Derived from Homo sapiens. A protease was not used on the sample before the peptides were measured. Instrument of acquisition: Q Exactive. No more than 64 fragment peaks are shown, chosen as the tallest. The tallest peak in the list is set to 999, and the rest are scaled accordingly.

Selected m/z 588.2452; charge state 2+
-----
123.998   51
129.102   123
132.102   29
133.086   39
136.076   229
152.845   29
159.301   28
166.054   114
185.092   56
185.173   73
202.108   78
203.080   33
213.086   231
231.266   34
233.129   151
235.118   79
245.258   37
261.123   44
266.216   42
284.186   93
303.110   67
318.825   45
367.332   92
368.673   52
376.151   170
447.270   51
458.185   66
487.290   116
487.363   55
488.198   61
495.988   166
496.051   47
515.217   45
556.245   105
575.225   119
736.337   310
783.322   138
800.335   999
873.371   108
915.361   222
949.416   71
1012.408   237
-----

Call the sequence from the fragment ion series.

The uncharged mass of the precursor at m/z 588.2452 (2+) is 1174.476 Da.

In the y series, reading runs from the C-terminus and begins at water plus a proton (19.018):
y1 166.054: +147.036 = M(+15.99)
y2 303.110: +137.056 = H
y4 488.198: +185.088 = a gap that may be A + N, or G + Q (this step gives no order)
y5 575.225: +87.027 = S
y7 800.335: +225.110 = a gap that may be P + Q (this step gives no order)
y8 915.361: +115.026 = D
y9 1012.408: +97.047 = P
Mass difference, last y ion to MH+: 163.08 = Y

Here is the b series, read from the N-terminus and starting from a proton (1.007):
b2 261.123: +260.116 = a gap that may be L/I + M(+15.99), or P + Y (this step gives no order)
b3 376.151: +115.028 = D
b(n) 873.371: +497.220 = an unassigned stretch
From the last b ion up to MH+ less water: 284.10 = a gap that may be H + M(+15.99) (this step gives no order)

Sequence with mass gaps: YPD(225.110 Da)S(185.088 Da)HM[Oxidation].

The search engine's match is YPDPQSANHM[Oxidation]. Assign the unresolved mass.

PQ weighs 225.111, for the gap of 225.110.
AN weighs 185.080, for the gap of 185.088.
The peptide's calculated mass is 1174.471 Da.

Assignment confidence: 99%
Peak annotations:
- y_7, 800.335
- y_7-CH4SO, 736.337
- y_9, 1012.408
- internal PD, 213.086
- Y immonium, 136.076
- y_8, 915.361
- b_3, 376.151
- a_2, 233.129
- y_5, 575.225
- y_1, 166.054
- b_8, 873.371
- precursor-CH4SO(2+), 556.245
- y_2, 303.110
- y_8(2+), 458.185
- y_4, 488.198
- internal PD-CO, 185.092
- b_2, 261.123